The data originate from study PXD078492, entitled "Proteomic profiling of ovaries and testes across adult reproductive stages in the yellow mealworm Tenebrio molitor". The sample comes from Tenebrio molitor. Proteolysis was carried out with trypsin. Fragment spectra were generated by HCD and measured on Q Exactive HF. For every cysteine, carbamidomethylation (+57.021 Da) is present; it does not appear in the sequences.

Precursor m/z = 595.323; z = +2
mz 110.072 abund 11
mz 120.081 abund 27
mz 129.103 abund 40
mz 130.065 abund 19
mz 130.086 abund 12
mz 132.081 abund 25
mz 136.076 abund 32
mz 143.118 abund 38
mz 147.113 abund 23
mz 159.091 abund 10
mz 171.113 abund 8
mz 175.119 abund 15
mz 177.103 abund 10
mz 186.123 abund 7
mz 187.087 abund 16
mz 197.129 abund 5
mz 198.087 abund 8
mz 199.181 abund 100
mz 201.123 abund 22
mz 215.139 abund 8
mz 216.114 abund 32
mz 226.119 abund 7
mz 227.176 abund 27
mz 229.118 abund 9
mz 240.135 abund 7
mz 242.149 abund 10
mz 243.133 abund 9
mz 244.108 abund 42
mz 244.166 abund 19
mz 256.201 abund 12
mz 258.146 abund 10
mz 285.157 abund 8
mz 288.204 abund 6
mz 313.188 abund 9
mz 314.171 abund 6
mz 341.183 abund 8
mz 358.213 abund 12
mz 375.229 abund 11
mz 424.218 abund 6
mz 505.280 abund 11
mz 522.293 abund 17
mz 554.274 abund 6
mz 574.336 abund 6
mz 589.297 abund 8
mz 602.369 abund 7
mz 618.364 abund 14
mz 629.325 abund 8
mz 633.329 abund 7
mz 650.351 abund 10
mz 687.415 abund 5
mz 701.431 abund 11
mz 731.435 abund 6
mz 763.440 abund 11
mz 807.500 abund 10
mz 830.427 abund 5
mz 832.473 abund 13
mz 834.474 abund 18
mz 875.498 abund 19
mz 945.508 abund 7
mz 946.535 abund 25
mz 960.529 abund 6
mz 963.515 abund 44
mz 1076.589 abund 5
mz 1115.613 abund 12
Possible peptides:
1. GWAGSILFNPK 99%
Mods: none
Theoretical neutral mass: 1188.6291 Da
Explained intensity: 31%
Bond coverage: 6 of 10
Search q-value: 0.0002
Species: Tenebrio molitor
Measured neutral mass: 1188.631 Da
Ions assigned:
mz 110.072 abund 11 <n/a>
mz 120.081 abund 27 <Imm-F>
mz 129.103 abund 40 <y_1-H2O>
mz 130.065 abund 19 <n/a>
mz 130.086 abund 12 <y_1-NH3>
mz 132.081 abund 25 <n/a>
mz 136.076 abund 32 <n/a>
mz 143.118 abund 38 <n/a>
mz 147.113 abund 23 <y_1>
mz 159.091 abund 10 <Imm-W>
mz 171.113 abund 8 <n/a>
mz 175.119 abund 15 <n/a>
mz 177.103 abund 10 <n/a>
mz 186.123 abund 7 <n/a>
mz 187.087 abund 16 <n/a>
mz 197.129 abund 5 <n/a>
mz 198.087 abund 8 <n/a>
mz 199.181 abund 100 <n/a>
mz 201.123 abund 22 <n/a>
mz 215.139 abund 8 <n/a>
mz 216.114 abund 32 <a_2>
mz 226.119 abund 7 <n/a>
mz 227.176 abund 27 <n/a>
mz 229.118 abund 9 <n/a>
mz 240.135 abund 7 <internal-GSI-H2O>
mz 242.149 abund 10 <n/a>
mz 243.133 abund 9 <n/a>
mz 244.108 abund 42 <b_2>
mz 244.166 abund 19 <y_2>
mz 256.201 abund 12 <n/a>
mz 258.146 abund 10 <internal-GSI>
mz 285.157 abund 8 <n/a>
mz 288.204 abund 6 <n/a>
mz 313.188 abund 9 <n/a>
mz 314.171 abund 6 <n/a>
mz 341.183 abund 8 <y_3-NH3>
mz 358.213 abund 12 <n/a>
mz 375.229 abund 11 <n/a>
mz 424.218 abund 6 <n/a>
mz 505.280 abund 11 <y_4>
mz 522.293 abund 17 <n/a>
mz 554.274 abund 6 <b_6-H2O>
mz 574.336 abund 6 <n/a>
mz 589.297 abund 8 <n/a>
mz 602.369 abund 7 <n/a>
mz 618.364 abund 14 <y_5>
mz 629.325 abund 8 <n/a>
mz 633.329 abund 7 <n/a>
mz 650.351 abund 10 <n/a>
mz 687.415 abund 5 <n/a>
mz 701.431 abund 11 <n/a>
mz 731.435 abund 6 <n/a>
mz 763.440 abund 11 <n/a>
mz 807.500 abund 10 <n/a>
mz 830.427 abund 5 <n/a>
mz 832.473 abund 13 <n/a>
mz 834.474 abund 18 <n/a>
mz 875.498 abund 19 <y_8>
mz 945.508 abund 7 <n/a>
mz 946.535 abund 25 <y_9>
mz 960.529 abund 6 <n/a>
mz 963.515 abund 44 <n/a>
mz 1076.589 abund 5 <n/a>
mz 1115.613 abund 12 <n/a>